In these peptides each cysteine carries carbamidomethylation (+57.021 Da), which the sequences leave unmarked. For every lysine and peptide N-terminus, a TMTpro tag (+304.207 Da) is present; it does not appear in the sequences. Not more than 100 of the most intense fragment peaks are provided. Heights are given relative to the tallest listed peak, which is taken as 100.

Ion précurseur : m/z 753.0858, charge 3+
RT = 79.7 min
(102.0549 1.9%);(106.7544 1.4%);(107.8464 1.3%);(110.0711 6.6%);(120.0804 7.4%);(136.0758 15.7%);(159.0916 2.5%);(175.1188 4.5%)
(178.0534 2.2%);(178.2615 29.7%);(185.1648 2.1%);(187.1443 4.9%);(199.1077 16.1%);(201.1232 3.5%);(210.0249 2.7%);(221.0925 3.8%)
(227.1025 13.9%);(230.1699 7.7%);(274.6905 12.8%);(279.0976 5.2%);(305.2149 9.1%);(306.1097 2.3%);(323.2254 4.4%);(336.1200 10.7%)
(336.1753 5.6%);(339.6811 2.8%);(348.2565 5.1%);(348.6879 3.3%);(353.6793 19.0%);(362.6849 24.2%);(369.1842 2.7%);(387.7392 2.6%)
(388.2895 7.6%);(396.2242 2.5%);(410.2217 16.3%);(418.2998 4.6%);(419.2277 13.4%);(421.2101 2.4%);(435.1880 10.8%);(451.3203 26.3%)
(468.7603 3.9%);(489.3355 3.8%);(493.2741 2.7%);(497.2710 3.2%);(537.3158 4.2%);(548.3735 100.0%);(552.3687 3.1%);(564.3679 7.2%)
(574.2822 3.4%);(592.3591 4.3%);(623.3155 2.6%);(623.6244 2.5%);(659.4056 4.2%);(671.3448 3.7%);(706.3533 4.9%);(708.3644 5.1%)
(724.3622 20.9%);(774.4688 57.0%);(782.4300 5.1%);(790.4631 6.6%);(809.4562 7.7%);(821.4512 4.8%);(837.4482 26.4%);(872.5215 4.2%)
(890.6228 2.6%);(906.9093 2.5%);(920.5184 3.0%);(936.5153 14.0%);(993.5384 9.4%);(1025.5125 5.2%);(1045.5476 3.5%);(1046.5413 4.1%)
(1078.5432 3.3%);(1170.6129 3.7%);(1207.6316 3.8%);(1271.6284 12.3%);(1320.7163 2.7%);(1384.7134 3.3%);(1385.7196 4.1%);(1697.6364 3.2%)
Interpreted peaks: y1 at 451.3203; y2 at 548.3735; y2++ at 274.6905; y4 at 774.4688; y4++ at 387.7392; b3 at 623.3155; b4 at 724.3622; b5 at 837.4482; b6 at 936.5153; b7 at 993.5384; b9 at 1271.6284; b10 at 1384.7134; y3-H2O at 659.4056; y12-NH3++ at 809.4562; b4-H2O at 706.3533; b6-CH4SO at 872.5215; b9-CH4SO at 1207.6316; b10-CH4SO at 1320.7163; internal PE-CO at 199.1077; internal GY at 221.0925; internal PE at 227.1025; internal YD at 279.0976; internal GYD at 336.1200; internal VGYD at 435.1880; imm. E at 102.0549; imm. Y at 136.0758; whole tag at 305.2149; b10 isotope at 1385.7196
Proposed sequence: GM[+15.9949]NTLVGYDLVPEPK
Match probability: 99%
Could also be: none
PTMs: oxidation on M2
Elemental formula: C89[13C]14H167N19[15N]4O30S
Error: +1.5 ppm
Share of listed intensity explained: 59%
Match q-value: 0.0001
Protein's organism: Mus musculus
Stretches of unproven order: G1-N3, Y8-D9, P12-E13

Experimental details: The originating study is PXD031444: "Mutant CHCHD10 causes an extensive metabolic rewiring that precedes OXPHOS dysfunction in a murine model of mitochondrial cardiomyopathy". This one is from Mus musculus. Sample details: material: heart. Protein cleavage by trypsin. Instrument and fragmentation method: Orbitrap Fusion Lumos, HCD.